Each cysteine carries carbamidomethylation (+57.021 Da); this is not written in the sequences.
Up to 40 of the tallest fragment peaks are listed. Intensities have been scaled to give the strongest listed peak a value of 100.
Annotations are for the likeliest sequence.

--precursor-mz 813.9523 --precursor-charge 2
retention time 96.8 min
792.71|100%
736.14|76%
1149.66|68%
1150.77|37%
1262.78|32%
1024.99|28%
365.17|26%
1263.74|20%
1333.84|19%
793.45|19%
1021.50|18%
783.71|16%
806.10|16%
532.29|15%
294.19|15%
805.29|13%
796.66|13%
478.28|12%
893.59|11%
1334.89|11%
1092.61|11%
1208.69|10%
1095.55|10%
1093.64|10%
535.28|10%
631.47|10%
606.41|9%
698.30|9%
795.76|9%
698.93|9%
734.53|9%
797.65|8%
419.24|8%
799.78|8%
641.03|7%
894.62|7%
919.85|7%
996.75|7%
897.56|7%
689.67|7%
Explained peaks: 419.24 (y5) | 532.29 (y6 +I) | 631.47 (y7 +V) | 893.59 (y9 +YV) | 1021.50 (y10 +Q) | 1092.61 (y11 +A) | 1149.66 (y12 +G) | 1262.78 (y13 +L) | 1333.84 (y14 +A) | 736.14 (y15^2 +H) | 294.19 (b2 +(carb)-IH) | 365.17 (b3 +A) | 478.28 (b4 +L) | 535.28 (b5 +G) | 606.41 (b6 +A) | 734.53 (b7 +Q) | 897.56 (b8 +Y) | 1095.55 (b10 +VV) | 1208.69 (b11 +I) | 805.29 (precursor-H2O^2) | 894.62 (y9 isotope) | 1150.77 (y12 isotope) | 1263.74 (y13 isotope) | 1334.89 (y14 isotope)
Peptide candidates:
#1 (carb)-IHALGAQYVVITGGGK 0.85
Calculated mass: 1625.8889 Da | Error: +0.7 ppm | Bond coverage: 11 of 15 | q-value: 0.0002 | Protein: Pyridoxine kinase (pdxK, P39610) | Protein positions: 167-182

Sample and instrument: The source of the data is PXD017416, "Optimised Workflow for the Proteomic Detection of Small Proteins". Organism: Bacillus subtilis subsp. subtilis str. 168. Recorded for this sample: strain: 168 trp+; material: cells; extract: Lys-C digest; method: LTQ Orbitrap Elite, CID. Fragmentation used: CID. Fragment masses are of low resolution, good to about 0.5 m/z.